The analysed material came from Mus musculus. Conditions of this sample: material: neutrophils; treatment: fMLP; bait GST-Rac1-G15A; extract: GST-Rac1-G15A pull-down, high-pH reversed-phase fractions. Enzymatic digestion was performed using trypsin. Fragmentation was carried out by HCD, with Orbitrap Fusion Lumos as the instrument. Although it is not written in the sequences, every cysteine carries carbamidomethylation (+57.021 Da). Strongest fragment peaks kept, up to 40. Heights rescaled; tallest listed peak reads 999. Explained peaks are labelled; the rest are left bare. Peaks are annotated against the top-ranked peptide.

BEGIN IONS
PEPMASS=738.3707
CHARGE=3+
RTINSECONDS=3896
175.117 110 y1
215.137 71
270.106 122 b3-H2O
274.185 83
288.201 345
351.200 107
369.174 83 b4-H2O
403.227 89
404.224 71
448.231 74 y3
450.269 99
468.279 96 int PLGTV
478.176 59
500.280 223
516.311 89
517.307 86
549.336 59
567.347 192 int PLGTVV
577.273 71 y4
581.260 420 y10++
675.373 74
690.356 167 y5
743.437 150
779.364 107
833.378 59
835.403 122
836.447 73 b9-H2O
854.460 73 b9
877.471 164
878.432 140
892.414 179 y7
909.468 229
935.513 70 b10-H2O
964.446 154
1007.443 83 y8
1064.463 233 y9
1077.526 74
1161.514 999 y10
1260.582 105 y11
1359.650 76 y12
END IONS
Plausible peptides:
  EASVPLGTVVVPGDSDLELCR, probability 99%
PTMs: only the fixed ones | Molecular formula: C94H157N25O34S | Protein: Diacylglycerol kinase zeta (Dgkz, Q80UP3)